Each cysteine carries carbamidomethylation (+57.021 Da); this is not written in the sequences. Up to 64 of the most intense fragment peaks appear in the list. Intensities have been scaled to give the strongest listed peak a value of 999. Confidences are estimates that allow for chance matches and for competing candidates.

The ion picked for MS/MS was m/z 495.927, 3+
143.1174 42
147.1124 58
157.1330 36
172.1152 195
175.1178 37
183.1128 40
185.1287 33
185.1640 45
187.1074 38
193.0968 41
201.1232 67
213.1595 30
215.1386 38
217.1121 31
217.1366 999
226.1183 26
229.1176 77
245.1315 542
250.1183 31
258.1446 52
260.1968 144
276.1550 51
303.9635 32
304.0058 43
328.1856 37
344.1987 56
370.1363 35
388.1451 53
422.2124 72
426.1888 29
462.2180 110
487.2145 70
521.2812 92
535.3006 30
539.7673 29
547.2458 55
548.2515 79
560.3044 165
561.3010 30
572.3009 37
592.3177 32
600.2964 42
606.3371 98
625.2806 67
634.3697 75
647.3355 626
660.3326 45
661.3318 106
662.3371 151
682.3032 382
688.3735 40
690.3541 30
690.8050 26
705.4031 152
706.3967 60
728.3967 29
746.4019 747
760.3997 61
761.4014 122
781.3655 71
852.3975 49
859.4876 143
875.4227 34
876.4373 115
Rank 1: VNHAVLAVGYGEEK (confidence 99%)
PTMs: none | Intensity explained: 20% | Cleavages seen: 9 of 13 | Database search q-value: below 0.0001 | Protein: Pro-cathepsin H (CTSH, Q3T0I2) | Order taken from the database: V1-A4, G11-E12
Peak identities: 147.11 -> y1, 258.14 -> y2-18, 276.16 -> y2, 344.20 -> b7-18^2, 422.21 -> b4, 462.22 -> y4, 521.28 -> b5, 625.28 -> y5, 634.37 -> b6, 661.33 -> b13-18^2, 682.30 -> y6, 688.37 -> b7-17, 705.40 -> b7, 781.37 -> y7, 852.40 -> y8

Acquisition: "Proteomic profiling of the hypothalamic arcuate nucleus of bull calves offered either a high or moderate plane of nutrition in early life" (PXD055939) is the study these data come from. Source species: Bos taurus. Sample details: material: hypothalamic arcuate nucleus. Protease: trypsin. The spectra come from Q Exactive HF, and fragmentation was by HCD.